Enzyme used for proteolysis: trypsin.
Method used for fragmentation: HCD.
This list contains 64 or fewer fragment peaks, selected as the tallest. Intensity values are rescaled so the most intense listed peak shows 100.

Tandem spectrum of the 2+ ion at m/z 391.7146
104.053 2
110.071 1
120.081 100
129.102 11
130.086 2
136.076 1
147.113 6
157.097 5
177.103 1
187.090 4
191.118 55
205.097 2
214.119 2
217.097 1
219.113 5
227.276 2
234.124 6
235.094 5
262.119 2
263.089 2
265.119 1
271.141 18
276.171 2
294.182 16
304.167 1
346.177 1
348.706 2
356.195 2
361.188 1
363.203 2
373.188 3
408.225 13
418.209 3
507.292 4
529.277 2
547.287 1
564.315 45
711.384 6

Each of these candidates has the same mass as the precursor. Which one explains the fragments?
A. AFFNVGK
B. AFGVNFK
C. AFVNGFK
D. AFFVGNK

It is B, AFGVNFK. Per candidate, the matched b and y ions number 5 for A, 8 for B, 6 for C and 5 for D.

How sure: firm
Matched peaks: 120.081: immonium F; 191.118: a2; 564.315: y5; 271.141: int(GVN); 294.182: y2; 408.225: y3; 129.102: y1-H2O; 711.384: y6; 234.124: int(NF-CO); 147.113: y1; 219.113: b2; 157.097: int(GV); 507.292: y4; 418.209: int(FGVN); 205.097: int(FG); 130.086: y1-NH3; 356.195: y6++; 262.119: int(NF); 276.171: y2-H2O; 214.119: int(VN); 547.287: y5-NH3; 304.167: int(FGV); 361.188: int(VNF); 177.103: int(FG-CO)